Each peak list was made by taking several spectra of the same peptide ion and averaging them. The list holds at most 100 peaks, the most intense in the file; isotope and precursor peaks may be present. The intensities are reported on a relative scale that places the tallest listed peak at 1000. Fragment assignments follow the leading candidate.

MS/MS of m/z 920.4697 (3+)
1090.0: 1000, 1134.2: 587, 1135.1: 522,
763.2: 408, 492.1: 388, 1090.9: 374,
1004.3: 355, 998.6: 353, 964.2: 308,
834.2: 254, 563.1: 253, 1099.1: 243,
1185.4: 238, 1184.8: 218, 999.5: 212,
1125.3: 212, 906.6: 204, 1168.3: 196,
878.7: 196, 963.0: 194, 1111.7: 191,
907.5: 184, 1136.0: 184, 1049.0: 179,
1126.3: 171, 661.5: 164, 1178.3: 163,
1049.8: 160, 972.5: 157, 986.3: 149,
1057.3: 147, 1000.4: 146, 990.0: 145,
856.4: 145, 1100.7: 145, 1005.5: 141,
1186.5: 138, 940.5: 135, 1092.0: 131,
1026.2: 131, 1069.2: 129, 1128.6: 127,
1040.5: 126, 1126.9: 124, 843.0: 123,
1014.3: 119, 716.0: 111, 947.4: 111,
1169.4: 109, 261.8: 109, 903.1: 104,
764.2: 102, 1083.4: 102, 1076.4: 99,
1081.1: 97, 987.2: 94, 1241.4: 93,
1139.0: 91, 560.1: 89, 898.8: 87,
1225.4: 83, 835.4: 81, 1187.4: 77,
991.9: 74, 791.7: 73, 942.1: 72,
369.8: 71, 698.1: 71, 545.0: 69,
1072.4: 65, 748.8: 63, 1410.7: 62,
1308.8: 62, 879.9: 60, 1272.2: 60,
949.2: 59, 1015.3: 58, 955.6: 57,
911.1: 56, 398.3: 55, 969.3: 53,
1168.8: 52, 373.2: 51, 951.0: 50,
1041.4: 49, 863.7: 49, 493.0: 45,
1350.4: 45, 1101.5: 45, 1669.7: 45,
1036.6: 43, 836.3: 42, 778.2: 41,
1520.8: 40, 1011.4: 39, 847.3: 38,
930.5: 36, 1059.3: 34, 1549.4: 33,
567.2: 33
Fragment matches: 492.1 [y4], 493.0 [y4 iso1], 560.1 [b6], 563.1 [y5], 698.1 [b8-H2O], 748.8 [b15-H2O^2], 763.2 [y7], 764.2 [y7 iso1], 834.2 [y8], 843.0 [b17^2], 856.4 [y17-H2O^2], 947.4 [y9], 986.3 [y10-H2O], 987.2 [y10-H2O iso1], 990.0 [b21-H2O^2], 998.6 [b21^2], 1004.3 [y10], 1040.5 [b22-H2O^2], 1057.3 [y11-H2O], 1072.4 [y21^2], 1090.0 [b23-H2O^2], 1099.1 [b23^2], 1100.7 [y22^2], 1126.9 [y23-H2O^2], 1134.2 [b24^2]
Sequences that fit:
#1 SNSVTAGVQADLELEGLAGLATVATEDK (fairly high)
Elemental formula: C116H195N31O46
Monoisotopic mass: 2758.3872 Da
Matched intensity: 39%
Bond coverage: 9 of 27
Protein: Disks large-associated protein 3 (Dlgap3, P97838)
Location: 672-699
Order not fixed by the main ion series: S1-A6, V8-L17, T22-V23, T25-K28

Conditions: The sample is from Rattus norvegicus. Fragmentation method: CID. MS2 resolution: low (0.5 m/z tolerance).